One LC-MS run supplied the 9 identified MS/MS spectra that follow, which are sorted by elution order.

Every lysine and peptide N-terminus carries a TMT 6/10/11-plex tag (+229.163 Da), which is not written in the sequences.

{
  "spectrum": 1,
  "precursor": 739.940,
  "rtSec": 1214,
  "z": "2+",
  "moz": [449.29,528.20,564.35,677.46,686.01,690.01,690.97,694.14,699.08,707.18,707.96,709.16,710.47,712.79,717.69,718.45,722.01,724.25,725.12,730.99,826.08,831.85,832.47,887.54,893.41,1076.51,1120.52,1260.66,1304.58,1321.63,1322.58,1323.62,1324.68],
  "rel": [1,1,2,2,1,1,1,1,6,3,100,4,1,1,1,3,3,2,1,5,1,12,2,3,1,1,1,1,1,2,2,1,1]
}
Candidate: TNM[Oxidation]PIITSK (90%)
Matched peaks: 730.99: prec-H2O^2+

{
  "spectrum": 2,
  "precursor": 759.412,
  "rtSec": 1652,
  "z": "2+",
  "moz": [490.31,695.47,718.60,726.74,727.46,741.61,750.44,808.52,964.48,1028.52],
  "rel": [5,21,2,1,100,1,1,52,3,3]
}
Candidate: M[Oxidation]YLM[Oxidation]LDNK (90%)
Matched peaks: 490.31: y2; 718.60: y4; 1028.52: b6

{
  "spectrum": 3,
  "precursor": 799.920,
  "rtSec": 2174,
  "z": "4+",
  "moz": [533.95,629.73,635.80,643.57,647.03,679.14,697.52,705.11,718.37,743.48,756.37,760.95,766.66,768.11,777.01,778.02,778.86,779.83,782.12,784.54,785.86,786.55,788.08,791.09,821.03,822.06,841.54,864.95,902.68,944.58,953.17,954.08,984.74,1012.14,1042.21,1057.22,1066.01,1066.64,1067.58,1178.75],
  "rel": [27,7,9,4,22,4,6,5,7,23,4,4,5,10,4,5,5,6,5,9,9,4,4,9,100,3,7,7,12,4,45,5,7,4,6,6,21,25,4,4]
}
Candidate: GLLASDLNTDGDM[Oxidation]RVTPEPGAGPTQGLLR (90%)
Matched peaks: 533.95: y11^2+; 647.03: y13^2+; 697.52: y14^2+; 784.54: y7; 786.55: b6; 841.54: y8; 902.68: b15^2+; 953.17: b16^2+; 984.74: y19^2+; 1042.21: y20^2+; 1066.01: b18^2+; 1066.64: y11; 1067.58: y11 13C

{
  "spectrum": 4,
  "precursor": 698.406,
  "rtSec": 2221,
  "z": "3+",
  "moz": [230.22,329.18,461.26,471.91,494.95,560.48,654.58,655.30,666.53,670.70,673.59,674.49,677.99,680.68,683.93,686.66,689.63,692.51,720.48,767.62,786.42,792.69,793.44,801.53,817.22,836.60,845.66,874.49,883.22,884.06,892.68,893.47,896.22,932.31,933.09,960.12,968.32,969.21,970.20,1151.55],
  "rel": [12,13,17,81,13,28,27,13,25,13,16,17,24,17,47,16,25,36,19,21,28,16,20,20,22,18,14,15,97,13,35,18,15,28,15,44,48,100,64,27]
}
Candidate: VYTLSVSGDRLIVGTAGR (99%)
Matched peaks: 329.18: b1; 461.26: y5; 471.91: y9^2+; 654.58: b10^2+; 655.30: y7-H2O; 692.51: prec-H2O^3+; 767.62: b12^2+; 786.42: y8; 793.44: b5; 801.53: y16^2+; 817.22: b13^2+; 836.60: b14-H2O^2+; 845.66: b14^2+; 883.22: y17^2+; 892.68: b6; 896.22: b15^2+; 960.12: b17^2+; 1151.55: b9

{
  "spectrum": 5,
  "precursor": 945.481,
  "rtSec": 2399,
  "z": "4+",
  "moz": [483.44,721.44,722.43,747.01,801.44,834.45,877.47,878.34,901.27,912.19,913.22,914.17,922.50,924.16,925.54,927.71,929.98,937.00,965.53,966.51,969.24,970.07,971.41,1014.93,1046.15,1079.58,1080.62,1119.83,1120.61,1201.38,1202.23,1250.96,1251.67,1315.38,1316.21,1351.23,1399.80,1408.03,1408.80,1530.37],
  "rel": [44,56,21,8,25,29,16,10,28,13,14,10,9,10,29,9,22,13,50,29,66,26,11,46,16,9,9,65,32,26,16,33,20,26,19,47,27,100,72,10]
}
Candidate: IGTAEPDYGALYEGRNPGFYVEANPM[Oxidation]PTFK (90%)
Matched peaks: 483.44: y6^2+ or b3-H2O; 721.44: y4; 722.43: y4 13C; 912.19: b15^2+; 965.53: y6; 966.51: y6 13C; 969.24: b16^2+; 1046.15: b18^2+; 1079.58: y7; 1119.83: b19^2+; 1201.38: b20^2+; 1250.96: b21^2+; 1315.38: b22^2+; 1408.03: b24^2+

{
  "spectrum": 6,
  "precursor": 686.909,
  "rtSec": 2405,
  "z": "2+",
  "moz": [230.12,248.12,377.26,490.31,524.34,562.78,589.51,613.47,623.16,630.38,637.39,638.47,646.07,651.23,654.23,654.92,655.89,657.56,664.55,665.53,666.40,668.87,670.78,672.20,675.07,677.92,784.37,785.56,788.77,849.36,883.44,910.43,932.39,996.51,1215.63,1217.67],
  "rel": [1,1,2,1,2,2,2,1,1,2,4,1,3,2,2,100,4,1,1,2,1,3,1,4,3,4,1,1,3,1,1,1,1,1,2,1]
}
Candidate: FFLM[Oxidation]VNK (90%)
Matched peaks: 490.31: y2; 637.39: b3; 638.47: b3 13C; 677.92: prec-H2O^2+

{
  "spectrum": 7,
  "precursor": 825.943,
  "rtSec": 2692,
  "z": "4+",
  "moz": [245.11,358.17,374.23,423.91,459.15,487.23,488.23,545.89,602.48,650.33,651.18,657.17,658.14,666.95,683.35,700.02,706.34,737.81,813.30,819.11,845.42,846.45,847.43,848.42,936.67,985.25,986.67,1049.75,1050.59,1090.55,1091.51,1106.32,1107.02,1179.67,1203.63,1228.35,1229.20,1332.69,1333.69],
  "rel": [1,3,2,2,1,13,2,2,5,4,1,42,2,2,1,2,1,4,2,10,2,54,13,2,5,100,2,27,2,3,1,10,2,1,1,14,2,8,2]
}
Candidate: YAGEPVPFIEPPESFEFYAQQLRK (90%)
Matched peaks: 358.17: y1-H2O; 487.23: y6^2+; 545.89: b8^2+; 602.48: b9^2+; 650.33: b4; 651.18: b4 13C; 657.17: y14^3+; 737.81: y16^3+; 819.11: y18^3+; 846.45: b6; 847.43: b6 13C; 985.25: y14^2+; 1049.75: y15^2+; 1090.55: b8; 1091.51: b8 13C; 1106.32: y16^2+; 1203.63: b9; 1228.35: y18^2+; 1332.69: b10; 1333.69: b10 13C

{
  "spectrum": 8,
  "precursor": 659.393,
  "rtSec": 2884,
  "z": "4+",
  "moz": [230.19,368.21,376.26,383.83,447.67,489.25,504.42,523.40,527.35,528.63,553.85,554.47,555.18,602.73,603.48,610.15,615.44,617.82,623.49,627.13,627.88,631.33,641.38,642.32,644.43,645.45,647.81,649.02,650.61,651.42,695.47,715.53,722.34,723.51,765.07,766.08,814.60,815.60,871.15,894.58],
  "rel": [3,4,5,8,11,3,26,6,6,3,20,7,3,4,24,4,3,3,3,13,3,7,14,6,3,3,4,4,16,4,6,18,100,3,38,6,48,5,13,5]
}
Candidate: LAIPAAQLVVLPYQM[Oxidation]LLHAATR (90%)
Matched peaks: 383.83: b6^2+; 504.42: b8^2+ or y13-H2O^3+; 527.35: b3; 553.85: b9^2+; 555.18: y5; 603.48: b10^2+; 695.47: b5; 715.53: y12^2+; 765.07: y13^2+; 814.60: y14^2+; 871.15: y15^2+; 894.58: b7

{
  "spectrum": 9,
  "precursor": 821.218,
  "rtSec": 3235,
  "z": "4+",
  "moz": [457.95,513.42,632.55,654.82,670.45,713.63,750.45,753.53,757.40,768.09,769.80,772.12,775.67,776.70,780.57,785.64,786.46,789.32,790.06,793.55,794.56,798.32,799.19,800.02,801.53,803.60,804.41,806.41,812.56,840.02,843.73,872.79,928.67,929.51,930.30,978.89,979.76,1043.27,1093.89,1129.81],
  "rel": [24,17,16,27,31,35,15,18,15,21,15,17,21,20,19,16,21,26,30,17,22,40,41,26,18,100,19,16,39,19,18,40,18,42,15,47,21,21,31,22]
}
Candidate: EAVLNGLVATEVLM[Oxidation]WFYVGEIIGKR (90%)
Matched peaks: 632.55: y9^2+; 713.63: b12^2+; 799.19: y11^2+; 843.73: b14^2+; 872.79: y12^2+; 929.51: y13^2+; 978.89: y14^2+; 1043.27: y15^2+; 1093.89: y16^2+

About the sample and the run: Organism: Homo sapiens. The digest was prepared with trypsin. Note that the data were acquired on Orbitrap Fusion Lumos with CID fragmentation. MS2 resolution: low (0.5 m/z tolerance).